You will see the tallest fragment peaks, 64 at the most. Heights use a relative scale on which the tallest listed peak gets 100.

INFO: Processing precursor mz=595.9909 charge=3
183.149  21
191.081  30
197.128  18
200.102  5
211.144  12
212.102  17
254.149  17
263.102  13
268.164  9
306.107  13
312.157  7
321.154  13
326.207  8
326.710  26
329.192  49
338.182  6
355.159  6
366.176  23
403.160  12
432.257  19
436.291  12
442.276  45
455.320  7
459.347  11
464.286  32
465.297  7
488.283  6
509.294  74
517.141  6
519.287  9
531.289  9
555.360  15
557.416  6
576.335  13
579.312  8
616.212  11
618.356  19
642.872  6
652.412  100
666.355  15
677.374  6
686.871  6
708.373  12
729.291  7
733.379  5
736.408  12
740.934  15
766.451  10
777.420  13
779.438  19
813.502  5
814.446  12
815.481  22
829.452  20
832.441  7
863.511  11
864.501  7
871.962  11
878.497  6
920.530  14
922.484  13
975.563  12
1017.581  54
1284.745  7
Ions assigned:
y3+ +PGR: 329.192
y4+ +L: 442.276
y5+ +I: 555.360
y6+ +P: 652.412
y6++: 326.710
y7+ +N: 766.451
y8+ +P: 863.511
y8++: 432.257
y9+ +G: 920.530
y10+ +P: 1017.581
y10++: 509.294
y13+ +GPL: 1284.745
y13++: 642.872
y15++ +PV: 740.934
b1+ +[Carbamyl]-F: 191.081
b2+ +D: 306.107
b3+ +P: 403.160
int. PL-CO: 183.149
int. PV: 197.128
int. PL: 211.144
int. PN: 212.102
int. PVG: 254.149
int. GPL: 268.164
int. PGPN: 366.176
int. PVGPL: 464.286
Leading candidate: [Carbamyl]-FDPVGPLPGPNPILPGR
Confidence: 99%
PTMs: carbamylation on the N-terminus | Molecular formula: C83H128N22O22 | Error: -3.6 ppm | Bond coverage: 12 of 16 | Protein match: F-box only protein 7 (FBXO7, Q9Y3I1) | Position in protein: 482-498 | Observed mass: 1784.951 Da | Order not fixed by the main ion series: G5-L7, P15-R17

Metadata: Source organism: Homo sapiens. Sample details: strain: BT-474; material: cultured breast cancer cells; extract: full proteome, hydrophilic strong anion exchange fractionation; fraction: 4. The protease here was trypsin. Peptides were fragmented with HCD.